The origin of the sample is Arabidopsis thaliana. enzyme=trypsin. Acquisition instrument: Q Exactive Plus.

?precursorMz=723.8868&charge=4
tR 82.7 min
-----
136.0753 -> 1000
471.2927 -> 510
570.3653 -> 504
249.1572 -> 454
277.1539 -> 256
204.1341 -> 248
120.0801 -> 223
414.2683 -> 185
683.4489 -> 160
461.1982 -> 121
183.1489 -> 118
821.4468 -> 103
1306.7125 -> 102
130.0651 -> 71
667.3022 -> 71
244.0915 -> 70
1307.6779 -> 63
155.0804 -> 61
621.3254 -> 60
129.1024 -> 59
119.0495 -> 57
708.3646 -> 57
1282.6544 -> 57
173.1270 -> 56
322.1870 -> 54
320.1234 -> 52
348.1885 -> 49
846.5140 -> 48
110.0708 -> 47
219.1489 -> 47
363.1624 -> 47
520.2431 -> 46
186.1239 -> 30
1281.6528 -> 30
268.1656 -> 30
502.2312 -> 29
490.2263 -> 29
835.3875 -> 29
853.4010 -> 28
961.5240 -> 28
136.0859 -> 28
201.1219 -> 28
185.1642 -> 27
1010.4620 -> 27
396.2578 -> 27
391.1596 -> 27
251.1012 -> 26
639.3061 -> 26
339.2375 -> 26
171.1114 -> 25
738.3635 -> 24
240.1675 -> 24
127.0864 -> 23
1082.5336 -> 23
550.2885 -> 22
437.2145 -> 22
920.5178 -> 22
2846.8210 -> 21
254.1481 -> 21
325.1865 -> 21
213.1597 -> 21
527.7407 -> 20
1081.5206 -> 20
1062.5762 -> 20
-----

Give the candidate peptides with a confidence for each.
1. YLAGDFVSLADLAHLPFTDYLVGPIGK 0.99

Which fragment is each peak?
110.0708 imm. H; 120.0801 imm. F; 127.0864 internal-GP-CO; 129.1024 y1-H2O; 136.0753 imm. Y; 155.0804 internal-GP; 171.1114 internal-IG; 173.1270 internal-SL-CO; 185.1642 internal-LV-CO; 186.1239 y2-H2O; 201.1219 internal-SL; 204.1341 y2; 213.1597 internal-LV; 244.0915 internal-AGD; 249.1572 a2; 254.1481 internal-VGP; 268.1656 internal-GPI; 277.1539 b2; 320.1234 internal-GDF; 322.1870 internal-LAH; 325.1865 internal-GPIG; 348.1885 b3; 391.1596 internal-AGDF; 396.2578 y4-H2O; 414.2683 y4; 437.2145 internal-DLAH; 471.2927 y5; 502.2312 b5-H2O; 520.2431 b5; 570.3653 y6; 667.3022 b6; 683.4489 y7; 835.3875 b8-H2O; 846.5140 y8; 853.4010 b8; 961.5240 y9; 1062.5762 y10; 1306.7125 y12